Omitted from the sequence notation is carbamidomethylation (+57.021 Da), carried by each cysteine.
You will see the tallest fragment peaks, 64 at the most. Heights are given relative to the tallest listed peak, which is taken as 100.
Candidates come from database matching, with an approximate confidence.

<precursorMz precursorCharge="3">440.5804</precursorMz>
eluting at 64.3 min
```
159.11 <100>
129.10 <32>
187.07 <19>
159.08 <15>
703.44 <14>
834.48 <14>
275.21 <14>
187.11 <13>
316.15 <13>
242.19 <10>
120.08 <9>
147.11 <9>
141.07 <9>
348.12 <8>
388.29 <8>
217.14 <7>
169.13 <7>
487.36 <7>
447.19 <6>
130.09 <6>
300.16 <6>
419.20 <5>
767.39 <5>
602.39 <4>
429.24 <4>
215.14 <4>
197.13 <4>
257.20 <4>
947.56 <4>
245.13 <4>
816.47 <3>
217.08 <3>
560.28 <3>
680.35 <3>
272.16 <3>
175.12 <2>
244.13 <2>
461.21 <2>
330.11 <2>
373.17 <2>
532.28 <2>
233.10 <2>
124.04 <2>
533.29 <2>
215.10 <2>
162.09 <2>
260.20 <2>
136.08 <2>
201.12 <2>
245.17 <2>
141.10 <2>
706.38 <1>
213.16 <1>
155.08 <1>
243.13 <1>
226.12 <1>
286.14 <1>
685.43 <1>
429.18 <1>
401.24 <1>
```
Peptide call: SVGEIMTDVLKK, very high, 99%
Modifications: none
Molecular formula: C57H102N14O19S
Calculated mass: 1318.7166 Da
Error: +2.1 ppm
Explained intensity: 83%
Backbone bonds with an ion: 10 of 11
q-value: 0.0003
From protein: DNA-directed RNA polymerase subunit beta (rpoB, Q73JJ7)
Protein positions: 413-424
Peaks accounted for:
- y1-H2O, 129.10
- y1-NH3, 130.09
- y1, 147.11
- internal GE-CO, 159.08
- a2, 159.11
- internal GE, 187.07
- b2, 187.11
- internal VL, 213.16
- internal DV, 215.10
- internal EI-CO, 215.14
- internal TD, 217.08
- internal IM-CO, 217.14
- b3-H2O, 226.12
- internal MT, 233.10
- internal LK, 242.19
- internal EI, 243.13
- b3, 244.13
- internal IM, 245.13
- y2-H2O, 257.20
- y2, 275.21
- internal VGE, 286.14
- internal GEI, 300.16
- internal TDV, 316.15
- internal MTD-H2O, 330.11
- internal MTD, 348.12
- b4, 373.17
- y3, 388.29
- internal TDVL, 429.24
- internal MTDV, 447.19
- internal IMTD, 461.21
- y4, 487.36
- y5, 602.39
- y6-H2O, 685.43
- y6, 703.44
- y7-H2O, 816.47
- y7, 834.48
- y8, 947.56

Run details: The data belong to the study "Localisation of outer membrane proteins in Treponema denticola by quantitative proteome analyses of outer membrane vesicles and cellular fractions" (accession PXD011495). Species of origin: Treponema denticola ATCC 35405. Recorded for this sample: strain: ATCC 35405. For digestion, trypsin was used. Fragmentation: HCD; instrument: Q Exactive.